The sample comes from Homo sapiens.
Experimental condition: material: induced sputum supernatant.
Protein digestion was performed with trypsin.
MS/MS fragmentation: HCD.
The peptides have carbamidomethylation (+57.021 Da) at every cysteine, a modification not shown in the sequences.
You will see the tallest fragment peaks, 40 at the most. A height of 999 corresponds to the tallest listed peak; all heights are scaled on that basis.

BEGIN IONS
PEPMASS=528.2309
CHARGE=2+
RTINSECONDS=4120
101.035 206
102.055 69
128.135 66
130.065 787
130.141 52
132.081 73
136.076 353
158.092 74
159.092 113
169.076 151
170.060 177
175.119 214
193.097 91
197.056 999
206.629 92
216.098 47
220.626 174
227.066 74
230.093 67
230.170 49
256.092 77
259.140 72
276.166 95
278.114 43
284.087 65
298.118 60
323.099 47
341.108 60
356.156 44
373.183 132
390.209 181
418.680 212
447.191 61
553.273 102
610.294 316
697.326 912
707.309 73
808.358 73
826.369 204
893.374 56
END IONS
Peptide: [+43.0058]-WESGYNTR
Chance of being right: 99%
Chemical formula: C45H62N14O16
Precursor mass error: +0.4 ppm
Intensity explained: 45%
Bond coverage: 7 of 7
Species: Homo sapiens
Precursor neutral mass: 1054.447 Da
Order not shown by the fragments: none
Ion assignments: [(102.06, "immonium E"), (136.08, "immonium Y"), (158.09, "y1-NH3"), (159.09, "immonium W"), (175.12, "y1"), (216.10, "int(NT)"), (230.09, "b1"), (259.14, "y2-NH3"), (276.17, "y2"), (278.11, "int(YN)"), (373.18, "y3-NH3"), (390.21, "y3"), (553.27, "y4"), (610.29, "y5"), (697.33, "y6"), (808.36, "y7-H2O"), (826.37, "y7")]